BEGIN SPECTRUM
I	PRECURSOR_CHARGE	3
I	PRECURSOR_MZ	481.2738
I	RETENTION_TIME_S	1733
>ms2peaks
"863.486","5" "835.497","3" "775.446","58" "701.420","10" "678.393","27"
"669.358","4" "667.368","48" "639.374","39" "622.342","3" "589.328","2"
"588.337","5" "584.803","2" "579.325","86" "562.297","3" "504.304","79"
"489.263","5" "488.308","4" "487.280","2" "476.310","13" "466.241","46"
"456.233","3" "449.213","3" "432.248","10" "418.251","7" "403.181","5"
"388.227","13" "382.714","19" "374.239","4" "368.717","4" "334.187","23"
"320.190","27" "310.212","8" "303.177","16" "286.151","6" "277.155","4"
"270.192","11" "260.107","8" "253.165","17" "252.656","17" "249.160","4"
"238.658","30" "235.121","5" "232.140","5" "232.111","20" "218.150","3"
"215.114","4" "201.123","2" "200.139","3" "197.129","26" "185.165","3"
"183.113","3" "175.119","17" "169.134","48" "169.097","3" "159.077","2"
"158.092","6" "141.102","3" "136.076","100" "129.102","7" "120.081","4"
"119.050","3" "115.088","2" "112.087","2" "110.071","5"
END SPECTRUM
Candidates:
- LRPHYPVLYAGR, probability 0.99
Mods: none
Chemical formula: C68H104N20O15
Calculated monoisotopic mass: 1440.7990 Da
Explained intensity: 81%
Backbone bonds with an ion: 9 of 11
Source protein: Glycine dehydrogenase (decarboxylating) (gcvP, Q0RBX3)
Taxon: Frankia alni
Measured neutral mass: 1440.800 Da
Order taken from the database: L1-R2, P3-H4
Ion assignments:
m/z 175.119: y1
m/z 232.140: y2
m/z 303.177: y3
m/z 466.241: y4
m/z 579.325: y5
m/z 678.393: y6
m/z 775.446: y7
m/z 388.227: y7^2+
m/z 270.192: b2
m/z 504.304: b4
m/z 252.656: b4^2+
m/z 667.368: b5
m/z 334.187: b5^2+
m/z 382.714: b6^2+
m/z 863.486: b7
m/z 432.248: b7^2+
m/z 158.092: y1-NH3
m/z 215.114: y2-NH3
m/z 286.151: y3-NH3
m/z 449.213: y4-NH3
m/z 562.297: y5-NH3
m/z 253.165: b2-NH3
m/z 487.280: b4-NH3
m/z 476.310: a4
m/z 639.374: a5
m/z 835.497: a7
m/z 169.134: PV-CO internal
m/z 197.129: PV internal
m/z 235.121: PH internal
m/z 249.160: LY-CO internal
m/z 277.155: LY internal
m/z 310.212: PVL internal
m/z 110.071: Imm-H
m/z 112.087: Imm-R-NH3
m/z 136.076: Imm-Y

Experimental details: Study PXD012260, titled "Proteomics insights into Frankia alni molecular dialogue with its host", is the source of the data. The sample under study is from Frankia alni ACN14a. Experimental condition: strain: ACN14a. The digest was prepared with trypsin. The mass spectrometer was Q Exactive.